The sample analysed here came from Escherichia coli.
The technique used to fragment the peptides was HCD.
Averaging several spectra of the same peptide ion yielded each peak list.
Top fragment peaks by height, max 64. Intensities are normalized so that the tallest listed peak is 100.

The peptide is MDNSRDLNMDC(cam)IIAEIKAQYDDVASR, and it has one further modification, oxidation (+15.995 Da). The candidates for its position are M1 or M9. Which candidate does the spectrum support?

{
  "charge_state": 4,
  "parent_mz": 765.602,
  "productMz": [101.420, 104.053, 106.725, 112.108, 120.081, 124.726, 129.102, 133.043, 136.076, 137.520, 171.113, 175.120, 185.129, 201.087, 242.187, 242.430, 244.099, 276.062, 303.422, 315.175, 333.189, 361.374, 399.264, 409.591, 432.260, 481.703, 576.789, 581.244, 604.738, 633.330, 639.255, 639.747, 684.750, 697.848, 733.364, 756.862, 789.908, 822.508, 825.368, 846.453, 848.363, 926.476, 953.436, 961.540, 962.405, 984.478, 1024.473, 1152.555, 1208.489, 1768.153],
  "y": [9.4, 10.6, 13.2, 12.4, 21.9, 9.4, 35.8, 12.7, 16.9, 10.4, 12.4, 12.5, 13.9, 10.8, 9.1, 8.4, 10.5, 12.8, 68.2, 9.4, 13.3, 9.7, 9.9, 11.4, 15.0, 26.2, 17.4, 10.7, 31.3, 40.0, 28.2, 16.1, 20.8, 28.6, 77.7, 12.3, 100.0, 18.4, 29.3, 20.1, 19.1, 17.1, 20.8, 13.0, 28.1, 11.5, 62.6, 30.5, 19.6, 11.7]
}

M1 fits b8^2 at 481.703 and b7 at 848.363; the alternative, M9, fails to. The modification is located at M1, i.e. M(ox)DNSRDLNMDC(cam)IIAEIKAQYDDVASR.

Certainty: secure, 99%
Labelled peaks: 104.05 -> imm M | 133.04 -> imm C(cam) | 136.08 -> imm Y | 171.11 -> internal-VA | 175.12 -> y1 | 185.13 -> internal-IA | 201.09 -> internal-AE | 242.19 -> internal-IK | 276.06 -> internal-DC(cam) | 315.18 -> y3-H2O | 333.19 -> y3 | 432.26 -> y4 | 481.70 -> b8^2 | 576.79 -> y10^2 | 604.74 -> b10^2 | 633.33 -> y11^2 | 684.75 -> b11^2 | 697.85 -> y12^2 | 733.36 -> y13^2 | 789.91 -> y14^2 | 825.37 -> y7 | 846.45 -> y15^2 | 848.36 -> b7 | 926.48 -> y16^2 | 953.44 -> y8 | 962.41 -> b8 | 1024.47 -> y9 | 1152.56 -> y10 | 1208.49 -> b10